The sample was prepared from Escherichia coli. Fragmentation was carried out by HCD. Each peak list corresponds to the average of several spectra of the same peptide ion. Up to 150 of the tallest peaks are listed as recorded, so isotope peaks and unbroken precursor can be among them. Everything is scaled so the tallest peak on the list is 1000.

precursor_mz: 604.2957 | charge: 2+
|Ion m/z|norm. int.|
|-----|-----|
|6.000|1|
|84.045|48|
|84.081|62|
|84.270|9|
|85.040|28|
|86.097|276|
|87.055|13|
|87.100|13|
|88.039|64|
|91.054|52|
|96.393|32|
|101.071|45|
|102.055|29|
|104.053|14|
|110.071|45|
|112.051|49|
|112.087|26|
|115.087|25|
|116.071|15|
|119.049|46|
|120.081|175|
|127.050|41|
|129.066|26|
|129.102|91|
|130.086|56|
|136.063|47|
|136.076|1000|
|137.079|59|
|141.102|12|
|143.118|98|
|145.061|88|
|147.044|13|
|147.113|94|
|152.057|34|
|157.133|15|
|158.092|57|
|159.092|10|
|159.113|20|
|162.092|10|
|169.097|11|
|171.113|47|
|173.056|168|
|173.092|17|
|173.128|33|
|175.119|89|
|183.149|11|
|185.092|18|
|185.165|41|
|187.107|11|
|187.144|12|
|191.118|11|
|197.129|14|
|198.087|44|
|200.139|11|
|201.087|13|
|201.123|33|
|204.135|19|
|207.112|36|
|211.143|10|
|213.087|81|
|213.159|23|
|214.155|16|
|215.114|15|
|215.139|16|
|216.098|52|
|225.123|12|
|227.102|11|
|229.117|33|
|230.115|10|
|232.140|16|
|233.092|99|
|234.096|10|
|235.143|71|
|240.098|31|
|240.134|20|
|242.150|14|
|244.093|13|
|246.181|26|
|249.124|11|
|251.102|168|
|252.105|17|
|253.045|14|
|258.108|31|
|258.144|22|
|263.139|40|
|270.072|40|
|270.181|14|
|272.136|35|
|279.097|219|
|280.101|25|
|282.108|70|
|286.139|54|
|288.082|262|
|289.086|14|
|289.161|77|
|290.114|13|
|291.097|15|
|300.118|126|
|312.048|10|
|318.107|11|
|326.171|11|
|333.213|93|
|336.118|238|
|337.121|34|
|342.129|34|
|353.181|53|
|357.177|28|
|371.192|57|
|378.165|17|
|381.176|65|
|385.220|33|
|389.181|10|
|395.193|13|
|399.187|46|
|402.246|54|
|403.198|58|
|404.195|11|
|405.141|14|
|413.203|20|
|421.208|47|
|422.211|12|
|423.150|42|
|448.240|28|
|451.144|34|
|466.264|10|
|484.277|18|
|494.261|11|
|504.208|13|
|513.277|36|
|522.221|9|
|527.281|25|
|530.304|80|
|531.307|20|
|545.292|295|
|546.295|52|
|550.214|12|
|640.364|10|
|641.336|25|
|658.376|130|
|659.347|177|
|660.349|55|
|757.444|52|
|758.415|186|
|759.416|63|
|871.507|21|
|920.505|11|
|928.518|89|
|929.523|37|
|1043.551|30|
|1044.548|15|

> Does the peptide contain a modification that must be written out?
Yes, the peptide is modified: deamidation on N1.

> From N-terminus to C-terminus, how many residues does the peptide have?
A total of 11 residues.

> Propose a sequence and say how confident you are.
N[+0.9840]GDYVIPDSVK
How sure: almost certain, 99%
Also possible: none

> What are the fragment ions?
84.08 immonium K-NH3
86.10 immonium L/I
87.10 immonium L/I M+1
88.04 a1
129.10 y1-H2O
130.09 y1-NH3
136.08 immonium Y
137.08 immonium Y M+1
145.06 a2
147.11 y1
173.06 b2
246.18 y2
270.07 b3-H2O
282.11 int(PDS-H2O)
288.08 b3
289.09 b3 M+1
300.12 int(PDS)
326.17 int(IPD)
333.21 y3
336.12 int(GDY)
337.12 int(GDY) M+1
378.17 int(DYV)
399.19 int(PDSV)
413.20 int(IPDS)
423.15 a4
448.24 y4
451.14 b4
522.22 a5
527.28 y5-H2O
545.29 y5
546.30 y5 M+1
550.21 b5
640.36 y6-H2O
658.38 y6
757.44 y7
920.51 y8